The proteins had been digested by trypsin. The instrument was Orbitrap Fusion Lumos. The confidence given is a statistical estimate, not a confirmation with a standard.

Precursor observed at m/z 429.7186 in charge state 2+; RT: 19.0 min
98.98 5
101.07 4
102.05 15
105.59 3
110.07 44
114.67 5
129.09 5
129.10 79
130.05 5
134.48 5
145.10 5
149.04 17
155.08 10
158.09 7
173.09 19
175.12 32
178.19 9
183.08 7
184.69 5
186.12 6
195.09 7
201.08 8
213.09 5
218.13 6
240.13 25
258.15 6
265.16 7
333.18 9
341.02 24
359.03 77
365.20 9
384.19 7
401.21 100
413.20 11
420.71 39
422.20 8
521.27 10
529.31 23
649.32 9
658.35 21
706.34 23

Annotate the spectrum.
102.05 = a1 | 158.09 = y1-17 | 173.09 = a2 | 175.12 = y1 | 183.08 = b2-18 | 201.08 = b2 | 265.16 = y4(2+) | 365.20 = y6(2+) | 384.19 = y3-17 | 401.21 = y3 | 420.71 = precursor-18(2+) | 529.31 = y4 | 658.35 = y5

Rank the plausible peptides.
EAEKPER
Est. probability: 99%

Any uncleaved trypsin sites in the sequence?
It has none.

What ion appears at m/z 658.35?
What appears at m/z 658.35 is y5, namely the last 5 residues (EKPER), charge 1+.

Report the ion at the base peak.
The ion y3 gives the peak at m/z 401.21; it corresponds to the last 3 residues (PER), charge 1+.